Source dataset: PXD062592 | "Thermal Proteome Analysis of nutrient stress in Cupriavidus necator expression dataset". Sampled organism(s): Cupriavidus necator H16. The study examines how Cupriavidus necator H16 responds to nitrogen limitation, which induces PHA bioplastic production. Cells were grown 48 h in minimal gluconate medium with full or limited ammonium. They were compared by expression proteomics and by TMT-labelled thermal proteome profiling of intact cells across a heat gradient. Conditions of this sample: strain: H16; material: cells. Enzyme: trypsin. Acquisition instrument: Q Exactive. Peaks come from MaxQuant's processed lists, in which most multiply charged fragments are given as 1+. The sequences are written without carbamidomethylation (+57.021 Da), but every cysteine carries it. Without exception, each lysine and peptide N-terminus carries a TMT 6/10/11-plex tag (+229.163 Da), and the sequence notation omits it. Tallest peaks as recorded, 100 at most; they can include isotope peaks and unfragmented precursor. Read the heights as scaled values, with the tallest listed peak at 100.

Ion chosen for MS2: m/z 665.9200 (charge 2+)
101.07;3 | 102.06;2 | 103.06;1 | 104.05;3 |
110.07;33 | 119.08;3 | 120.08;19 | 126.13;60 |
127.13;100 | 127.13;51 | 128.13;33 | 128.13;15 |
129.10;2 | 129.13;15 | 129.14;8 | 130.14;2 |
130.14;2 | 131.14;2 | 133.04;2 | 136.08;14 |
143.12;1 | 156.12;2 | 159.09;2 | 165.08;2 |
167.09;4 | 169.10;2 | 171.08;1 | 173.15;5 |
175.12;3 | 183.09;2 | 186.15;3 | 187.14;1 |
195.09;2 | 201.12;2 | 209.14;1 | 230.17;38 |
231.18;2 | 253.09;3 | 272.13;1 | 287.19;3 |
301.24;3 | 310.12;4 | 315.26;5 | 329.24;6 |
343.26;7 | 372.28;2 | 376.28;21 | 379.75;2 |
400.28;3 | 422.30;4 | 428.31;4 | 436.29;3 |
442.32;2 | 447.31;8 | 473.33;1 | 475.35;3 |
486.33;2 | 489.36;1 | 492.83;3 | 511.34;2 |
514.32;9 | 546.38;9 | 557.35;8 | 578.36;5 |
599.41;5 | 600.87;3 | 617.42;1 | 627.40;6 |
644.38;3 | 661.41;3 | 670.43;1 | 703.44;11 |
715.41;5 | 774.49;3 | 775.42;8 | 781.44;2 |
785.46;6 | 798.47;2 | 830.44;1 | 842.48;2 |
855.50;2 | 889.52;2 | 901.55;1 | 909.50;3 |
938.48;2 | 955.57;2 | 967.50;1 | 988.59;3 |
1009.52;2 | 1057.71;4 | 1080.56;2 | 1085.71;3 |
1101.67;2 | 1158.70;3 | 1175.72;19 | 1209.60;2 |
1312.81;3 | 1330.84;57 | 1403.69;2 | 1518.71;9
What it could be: {"LVDIDGIK": "99%"}
Formula: C55[13C]8H109N11[15N]2O17
Explained intensity: 61%
Bonds covered: 7 of 7
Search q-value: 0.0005
Source protein: Fumarate/nitrate reduction transcriptional regulator Fnr (fnr3, Q0K9B3)
Location: 227-234
Protein's organism: Cupriavidus necator
Explained peaks:
ion	m/z
reporter	126.13
reporter	127.13
reporter	127.13
reporter	128.13
reporter	128.13
reporter	129.13
reporter	129.14
reporter	130.14
reporter	130.14
reporter	131.14
cleaved tag	230.17
cleaved tag+i	231.18
a1	315.26
b1	343.26
y1	376.28
b2	442.32
y2	489.36
y3	546.38
b3	557.35
y4-NH3	644.38
y4	661.41
b4	670.43
y5	774.49
b5	785.46
b6	842.48
y6	889.52
b7	955.57
y7	988.59
parent	1330.84